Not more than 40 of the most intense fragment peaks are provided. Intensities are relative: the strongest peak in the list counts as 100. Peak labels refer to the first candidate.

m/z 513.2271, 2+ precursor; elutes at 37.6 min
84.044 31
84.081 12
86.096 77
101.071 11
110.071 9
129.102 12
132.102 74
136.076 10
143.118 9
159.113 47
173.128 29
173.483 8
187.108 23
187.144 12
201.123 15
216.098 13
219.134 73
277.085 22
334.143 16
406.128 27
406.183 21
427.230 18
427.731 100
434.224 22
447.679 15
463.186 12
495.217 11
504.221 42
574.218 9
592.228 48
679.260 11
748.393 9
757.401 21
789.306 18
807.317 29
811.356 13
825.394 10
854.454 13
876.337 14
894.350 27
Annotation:
| m/z | ion |
|---|---|
| 86.10 | L/I immonium |
| 132.10 | y1 |
| 219.13 | y2 |
| 592.23 | b5 |
| 159.11 | a2 |
| 504.22 | precursor-H2O^2+ |
| 84.04 | E-H2O immonium |
| 807.32 | b7 |
| 894.35 | b8 |
| 406.13 | internal-M(ox)EE |
| 187.11 | b2 |
| 434.22 | y4 |
| 277.09 | internal-M(ox)E |
| 789.31 | b7-H2O |
| 334.14 | b3 |
| 201.12 | y2-H2O |
| 876.34 | b8-H2O |
| 216.10 | internal-SQ |
| 463.19 | b4 |
| 679.26 | b6 |
| 101.07 | Q immonium |
| 574.22 | b5-H2O |
Sequences that fit:
1. SVM(ox)EESQSL (confidence 99%)
Modifications: oxidation on M3
Calculated monoisotopic mass: 1024.4383 Da
Intensity explained: 67%
Backbone bonds with an ion: 7 of 8
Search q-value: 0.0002
Protein match: LON peptidase N-terminal domain and RING finger protein 1 (LONRF1, Q17RB8)
Residues: 356-364
Species: Homo sapiens
Neutral mass: 1024.440 Da
Residues the ladder does not order: S1-V2

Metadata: Biological source: Homo sapiens. Which protease was used? None; the peptides were measured undigested. Instrument and fragmentation method: Orbitrap Fusion, HCD.